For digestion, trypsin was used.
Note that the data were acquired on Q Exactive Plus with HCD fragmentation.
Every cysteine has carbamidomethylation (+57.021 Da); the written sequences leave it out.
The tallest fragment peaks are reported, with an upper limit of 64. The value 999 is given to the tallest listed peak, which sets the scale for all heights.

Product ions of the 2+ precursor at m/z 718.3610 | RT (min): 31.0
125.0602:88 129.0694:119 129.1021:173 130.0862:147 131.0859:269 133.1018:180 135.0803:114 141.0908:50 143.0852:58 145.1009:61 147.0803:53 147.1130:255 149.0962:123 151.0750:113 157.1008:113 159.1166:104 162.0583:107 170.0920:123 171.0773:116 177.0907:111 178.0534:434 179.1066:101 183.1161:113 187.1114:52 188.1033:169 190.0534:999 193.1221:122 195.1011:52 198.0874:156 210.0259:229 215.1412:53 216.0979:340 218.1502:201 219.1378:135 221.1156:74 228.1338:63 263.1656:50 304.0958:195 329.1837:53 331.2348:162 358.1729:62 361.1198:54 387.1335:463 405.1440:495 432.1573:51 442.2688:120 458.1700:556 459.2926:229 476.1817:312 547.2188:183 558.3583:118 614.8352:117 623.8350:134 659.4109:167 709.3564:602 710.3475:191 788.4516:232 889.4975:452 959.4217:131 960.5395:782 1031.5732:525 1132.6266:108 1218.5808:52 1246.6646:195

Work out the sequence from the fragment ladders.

For precursor m/z 718.3610 and charge 2+: neutral mass 1434.707 Da.

Series: y; read from: C-terminus; start: water plus a proton (19.018):
y1 147.1130: +128.0952 = K
y2 218.1502: +71.0372 = A
y3 331.2348: +113.0846 = L/I
y4 459.2926: +128.0578 = Q
y5 558.3583: +99.0657 = V
y6 659.4109: +101.0526 = T
y7 788.4516: +129.0407 = E
y8 889.4975: +101.0459 = T
y9 960.5395: +71.0420 = A
y10 1031.5732: +71.0337 = A
y11 1132.6266: +101.0534 = T
y12 1246.6646: +114.0380 = N
Subtract the last y ion from the whole peptide (MH+): 189.05 = M(+15.99) with the terminal +42.01

The b ladder begins at 1.007 (a proton) and is read from the N-terminus:
b1 190.0534: +189.0461 = M(+15.99) with the terminal +42.01
b2 304.0958: +114.0424 = N
b3 405.1440: +101.0482 = T
b4 476.1817: +71.0377 = A
b5 547.2188: +71.0371 = A

So the match is (ac)-M(ox)NTAATETVQLAK, and its mass works out to 1434.702 Da. The masses do not tell L from I, so that choice is not read from the ladders.

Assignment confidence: 99%
Interpreted peaks: 147.11 is y1, 218.15 is y2, 331.23 is y3, 459.29 is y4, 558.36 is y5, 659.41 is y6, 788.45 is y7, 889.50 is y8, 960.54 is y9, 1031.57 is y10, 1132.63 is y11, 1246.66 is y12, 623.84 is y12++, 190.05 is b1, 304.10 is b2, 405.14 is b3, 476.18 is b4, 547.22 is b5, 129.10 is y1-H2O, 130.09 is y1-NH3, 442.27 is y4-NH3, 614.84 is y12-H2O++, 387.13 is b3-H2O, 458.17 is b4-H2O, 959.42 is b9-H2O, 162.06 is a1, 709.36 is precursor-H2O++, 188.10 is int(NT-CO), 198.09 is int(NT-H2O), 216.10 is int(NT), 228.13 is int(VQ), 329.18 is int(TVQ), 358.17 is int(NTAA)